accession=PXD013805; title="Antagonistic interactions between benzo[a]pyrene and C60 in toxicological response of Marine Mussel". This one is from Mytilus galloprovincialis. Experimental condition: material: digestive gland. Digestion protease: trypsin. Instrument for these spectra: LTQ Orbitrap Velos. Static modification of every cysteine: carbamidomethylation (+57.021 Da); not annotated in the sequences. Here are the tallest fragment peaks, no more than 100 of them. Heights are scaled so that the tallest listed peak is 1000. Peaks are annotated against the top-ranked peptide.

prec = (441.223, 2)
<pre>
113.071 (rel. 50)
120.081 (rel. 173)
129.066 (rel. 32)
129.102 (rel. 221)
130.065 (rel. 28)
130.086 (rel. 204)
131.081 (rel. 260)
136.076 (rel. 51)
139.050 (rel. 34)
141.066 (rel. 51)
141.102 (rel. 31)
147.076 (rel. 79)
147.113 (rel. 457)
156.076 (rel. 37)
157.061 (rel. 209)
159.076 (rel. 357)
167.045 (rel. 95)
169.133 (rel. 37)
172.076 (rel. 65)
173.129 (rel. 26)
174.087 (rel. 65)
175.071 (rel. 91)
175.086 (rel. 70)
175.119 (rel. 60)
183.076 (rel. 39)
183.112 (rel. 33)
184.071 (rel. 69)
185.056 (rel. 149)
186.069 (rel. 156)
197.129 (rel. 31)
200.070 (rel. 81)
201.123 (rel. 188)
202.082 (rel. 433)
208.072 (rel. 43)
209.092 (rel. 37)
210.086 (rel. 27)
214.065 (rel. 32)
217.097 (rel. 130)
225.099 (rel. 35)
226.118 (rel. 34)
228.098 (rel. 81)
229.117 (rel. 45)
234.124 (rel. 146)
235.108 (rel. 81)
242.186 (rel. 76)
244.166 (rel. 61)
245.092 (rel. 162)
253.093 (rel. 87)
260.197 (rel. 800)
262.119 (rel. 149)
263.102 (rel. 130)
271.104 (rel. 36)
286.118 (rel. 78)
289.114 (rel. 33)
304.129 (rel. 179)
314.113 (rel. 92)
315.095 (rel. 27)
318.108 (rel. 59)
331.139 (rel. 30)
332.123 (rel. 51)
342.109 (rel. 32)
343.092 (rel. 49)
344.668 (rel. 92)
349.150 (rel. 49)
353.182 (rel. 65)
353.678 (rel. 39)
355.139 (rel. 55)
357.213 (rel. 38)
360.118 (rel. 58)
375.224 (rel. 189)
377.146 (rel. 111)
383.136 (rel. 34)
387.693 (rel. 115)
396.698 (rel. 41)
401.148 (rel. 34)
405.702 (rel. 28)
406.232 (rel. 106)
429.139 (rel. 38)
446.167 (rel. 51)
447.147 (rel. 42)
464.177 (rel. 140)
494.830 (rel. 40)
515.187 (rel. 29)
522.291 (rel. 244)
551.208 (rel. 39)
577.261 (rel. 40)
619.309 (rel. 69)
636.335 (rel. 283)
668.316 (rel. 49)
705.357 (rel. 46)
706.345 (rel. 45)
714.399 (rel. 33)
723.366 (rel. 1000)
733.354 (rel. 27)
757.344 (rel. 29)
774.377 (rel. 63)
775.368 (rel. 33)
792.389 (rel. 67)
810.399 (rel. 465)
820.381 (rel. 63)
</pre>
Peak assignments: 147.113 y1 | 260.197 y2 | 375.224 y3 | 522.291 y4 | 636.335 y5 | 723.366 y6 | 810.399 y7 | 405.702 y7(2+) | 159.076 b2 | 129.102 y1-H2O | 130.086 y1-NH3 | 242.186 y2-H2O | 357.213 y3-H2O | 619.309 y5-NH3 | 705.357 y6-H2O | 706.345 y6-NH3 | 353.182 y6-H2O(2+) | 353.678 y6-NH3(2+) | 792.389 y7-H2O | 396.698 y7-H2O(2+) | 141.066 b2-H2O | 228.098 b3-H2O | 131.081 a2 | 147.076 int SS-CO | 157.061 int SS-H2O | 174.087 int SN-CO | 175.071 int SS | 184.071 int SN-H2O | 201.123 int DL-CO | 202.082 int SN | 229.117 int DL | 234.124 int NF-CO | 235.108 int FD-CO | 262.119 int NF | 263.102 int FD | 271.104 int SSN-H2O | 289.114 int SSN | 331.139 int SNF-H2O | 349.150 int SNF | 377.146 int NFD | 464.177 int SNFD | 120.081 immonium F
Candidates:
* ASSNFDLK: confident
Modifications: none
Elemental formula: C38H60N10O14
Explained intensity: 69%
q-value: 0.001
Order not shown by the fragments: none